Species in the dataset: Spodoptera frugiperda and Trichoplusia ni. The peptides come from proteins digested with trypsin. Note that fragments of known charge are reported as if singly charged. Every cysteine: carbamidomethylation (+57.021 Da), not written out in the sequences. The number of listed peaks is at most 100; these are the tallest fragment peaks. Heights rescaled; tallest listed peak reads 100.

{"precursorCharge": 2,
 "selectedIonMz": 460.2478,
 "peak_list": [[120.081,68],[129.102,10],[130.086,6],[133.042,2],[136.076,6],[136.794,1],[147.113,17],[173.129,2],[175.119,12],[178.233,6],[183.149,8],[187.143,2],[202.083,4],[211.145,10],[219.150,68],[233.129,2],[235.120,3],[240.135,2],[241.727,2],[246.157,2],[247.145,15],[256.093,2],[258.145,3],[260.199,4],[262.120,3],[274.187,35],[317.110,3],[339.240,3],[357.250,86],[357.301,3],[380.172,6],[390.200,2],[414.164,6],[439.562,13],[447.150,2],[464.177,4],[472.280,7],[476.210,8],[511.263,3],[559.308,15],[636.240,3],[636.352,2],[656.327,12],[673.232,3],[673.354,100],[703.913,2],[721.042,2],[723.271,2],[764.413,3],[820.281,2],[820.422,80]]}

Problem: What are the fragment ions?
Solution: y(1) +K at 147.113 | y(2) +L at 260.199 | y(3) +P at 357.250 | y(4) +D at 472.280 | y(5) +S at 559.308 | y(6) +N at 673.354 | y(7) +F at 820.422 | b(2) +VF at 247.145 | y(1)-H2O at 129.102 | y(1)-NH3 at 130.086 | y(3)-H2O at 339.240 | y(6)-NH3 at 656.327 | a(2) at 219.150 | internal PL-CO at 183.149 | internal NS at 202.083 | internal PL at 211.145 | internal FN at 262.120 | internal NSD at 317.110 | internal NSDP at 414.164 | internal FNSD at 464.177 | imm(F) at 120.081

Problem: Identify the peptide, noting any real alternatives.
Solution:
#1 VFNSDPLK (confidence 0.99)

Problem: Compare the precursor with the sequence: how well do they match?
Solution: Error 0.0 ppm vs. calculated m/z 460.2478.